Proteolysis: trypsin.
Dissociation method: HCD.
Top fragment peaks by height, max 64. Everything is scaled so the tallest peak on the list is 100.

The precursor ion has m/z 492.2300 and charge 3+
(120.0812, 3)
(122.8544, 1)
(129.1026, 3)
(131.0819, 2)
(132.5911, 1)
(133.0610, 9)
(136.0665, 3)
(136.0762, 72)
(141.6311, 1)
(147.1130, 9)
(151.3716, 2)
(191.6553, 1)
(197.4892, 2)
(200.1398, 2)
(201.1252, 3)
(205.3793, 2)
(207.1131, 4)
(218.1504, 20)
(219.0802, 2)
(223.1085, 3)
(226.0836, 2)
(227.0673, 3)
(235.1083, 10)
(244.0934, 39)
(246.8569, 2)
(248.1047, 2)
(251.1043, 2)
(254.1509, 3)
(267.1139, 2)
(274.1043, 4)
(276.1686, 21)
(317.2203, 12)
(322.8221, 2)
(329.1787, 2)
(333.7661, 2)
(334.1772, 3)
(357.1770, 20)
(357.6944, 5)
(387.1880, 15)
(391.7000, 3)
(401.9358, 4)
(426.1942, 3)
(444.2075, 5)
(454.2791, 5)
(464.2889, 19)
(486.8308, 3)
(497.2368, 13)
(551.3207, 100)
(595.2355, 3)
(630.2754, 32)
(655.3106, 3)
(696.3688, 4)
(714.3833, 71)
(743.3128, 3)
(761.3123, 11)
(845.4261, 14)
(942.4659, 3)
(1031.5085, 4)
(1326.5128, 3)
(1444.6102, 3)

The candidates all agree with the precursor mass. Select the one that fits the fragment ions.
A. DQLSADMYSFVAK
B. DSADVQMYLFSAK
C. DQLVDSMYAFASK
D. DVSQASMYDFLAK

DQLSADMYSFVAK (A). Per candidate, the matched b and y ions number 13 for A, 3 for B, 3 for C and 2 for D.

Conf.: 90%
Assigned peaks: 120.0812 is immonium F | 129.1026 is y_1-H2O | 136.0762 is immonium Y | 147.1130 is y_1 | 200.1398 is y_2-H2O | 201.1252 is y_2-NH3 | 207.1131 is int SF-CO | 218.1504 is y_2 | 223.1085 is int YS-CO | 226.0836 is b_2-H2O | 227.0673 is b_2-NH3 | 235.1083 is int SF | 244.0934 is b_2 | 251.1043 is int YS | 274.1043 is int SAD | 317.2203 is y_3 | 329.1787 is a_3 | 334.1772 is int SFV | 357.1770 is b_3 | 357.6944 is y_6 2+ | 387.1880 is int LSAD | 426.1942 is b_4-H2O | 444.2075 is b_4 | 464.2889 is y_4 | 497.2368 is b_5-H2O | 551.3207 is y_5 | 630.2754 is b_6 | 696.3688 is y_6-H2O | 714.3833 is y_6 | 743.3128 is b_7-H2O | 761.3123 is b_7 | 845.4261 is y_7